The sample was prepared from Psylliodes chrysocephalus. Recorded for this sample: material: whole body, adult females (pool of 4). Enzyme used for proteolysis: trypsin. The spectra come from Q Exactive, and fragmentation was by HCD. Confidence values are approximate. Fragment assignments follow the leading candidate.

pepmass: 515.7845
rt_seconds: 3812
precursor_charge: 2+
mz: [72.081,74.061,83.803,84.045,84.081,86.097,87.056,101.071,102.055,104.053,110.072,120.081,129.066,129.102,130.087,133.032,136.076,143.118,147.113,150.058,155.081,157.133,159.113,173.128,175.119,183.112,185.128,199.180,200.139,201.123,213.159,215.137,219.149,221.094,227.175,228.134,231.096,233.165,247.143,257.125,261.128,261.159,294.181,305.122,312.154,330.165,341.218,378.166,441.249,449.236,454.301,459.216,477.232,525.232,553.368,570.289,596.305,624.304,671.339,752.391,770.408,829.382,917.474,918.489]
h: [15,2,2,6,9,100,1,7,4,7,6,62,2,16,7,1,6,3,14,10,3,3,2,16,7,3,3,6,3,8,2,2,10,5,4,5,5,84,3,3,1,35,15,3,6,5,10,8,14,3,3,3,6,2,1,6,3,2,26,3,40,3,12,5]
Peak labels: 147.113 [y1 +K] | 294.181 [y2 +F] | 441.249 [y3 +F] | 570.289 [y4 +E] | 671.339 [y5 +T] | 770.408 [y6 +V] | 917.474 [y7 +F] | 261.159 [b2 +LF] | 129.102 [y1-H2O] | 130.087 [y1-NH3] | 752.391 [y6-H2O] | 233.165 [a2] | 173.128 [int(VT-CO)] | 183.112 [int(VT-H2O)] | 201.123 [int(VT)] | 219.149 [int(FV-CO)] | 231.096 [int(TE)] | 247.143 [int(FV)] | 312.154 [int(VTE-H2O)] | 330.165 [int(VTE)] | 378.166 [int(TEF)] | 477.232 [int(FVTE)] | 525.232 [int(TEFF)] | 72.081 [immonium V] | 74.061 [immonium T] | 84.045 [immonium E-H2O] | 84.081 [immonium K-NH3] | 86.097 [immonium L/I] | 102.055 [immonium E] | 120.081 [immonium F]
Candidate: LFVTEFFK [0.99]
Modifications: none
Formula: C53H75N9O12
Calculated monoisotopic mass: 1029.5535 Da
Precursor mass error: +0.9 ppm
Explained intensity: 81%
Backbone bonds with an ion: 7 of 7
From protein: ADP-ribosylhydrolase ARH3 (PSYICH_LOCUS11639, A0A9P0GF14)
Protein's organism: Psylliodes chrysocephalus
Observed mass: 1029.554 Da
Order taken from the database: none